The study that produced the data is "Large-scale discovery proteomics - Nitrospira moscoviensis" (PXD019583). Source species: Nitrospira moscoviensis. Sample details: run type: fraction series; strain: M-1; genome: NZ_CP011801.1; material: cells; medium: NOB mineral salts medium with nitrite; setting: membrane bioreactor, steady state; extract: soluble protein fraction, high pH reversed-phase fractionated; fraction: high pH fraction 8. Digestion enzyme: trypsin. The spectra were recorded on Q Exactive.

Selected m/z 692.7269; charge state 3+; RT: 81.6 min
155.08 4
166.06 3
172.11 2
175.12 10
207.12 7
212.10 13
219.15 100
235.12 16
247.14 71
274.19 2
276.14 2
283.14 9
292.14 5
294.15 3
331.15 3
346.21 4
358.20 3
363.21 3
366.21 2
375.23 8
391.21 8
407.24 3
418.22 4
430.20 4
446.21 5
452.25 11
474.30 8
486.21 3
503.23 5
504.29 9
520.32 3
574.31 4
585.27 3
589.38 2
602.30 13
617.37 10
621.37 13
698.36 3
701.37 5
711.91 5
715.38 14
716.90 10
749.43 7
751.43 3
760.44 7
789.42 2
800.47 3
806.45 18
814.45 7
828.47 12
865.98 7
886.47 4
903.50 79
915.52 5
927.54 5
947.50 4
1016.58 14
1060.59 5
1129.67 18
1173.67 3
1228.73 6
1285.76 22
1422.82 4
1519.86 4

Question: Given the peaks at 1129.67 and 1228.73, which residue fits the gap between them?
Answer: Peak-to-peak difference 99.06; matches valine (V), residue mass 99.07.

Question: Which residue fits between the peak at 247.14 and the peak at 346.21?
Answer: Difference 99.07, in line with valine (V) (residue mass 99.07).

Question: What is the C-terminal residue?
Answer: The residue is arginine (R).

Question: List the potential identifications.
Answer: FVVPNPHGVLLPGQFVTVR 99%

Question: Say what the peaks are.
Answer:
  155.08 internal PG
  175.12 y1
  207.12 internal PH-CO
  212.10 internal PN
  219.15 a2
  235.12 internal PH
  247.14 b2
  274.19 y2
  283.14 internal PGQ
  292.14 internal PHG
  294.15 internal HGV
  346.21 b3
  366.21 y6-H2O++
  375.23 y3
  391.21 internal PHGV
  407.24 internal HGVL
  430.20 internal PGQF
  446.21 internal PNPH
  452.25 y8++
  474.30 y4
  503.23 internal PNPHG
  504.29 internal PHGVL
  602.30 internal PNPHGV
  617.37 internal PHGVLL
  621.37 y5
  711.91 y13++
  749.43 y6
  751.43 y14-H2O++
  760.44 y14++
  789.42 y7-NH3
  806.45 y7
  865.98 y16++
  886.47 y8-NH3
  903.50 y8
  915.52 y17++
  947.50 b9
  1016.58 y9
  1060.59 b10
  1129.67 y10
  1173.67 b11
  1228.73 y11
  1285.76 y12
  1422.82 y13
  1519.86 y14

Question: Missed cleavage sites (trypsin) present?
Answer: No missed sites.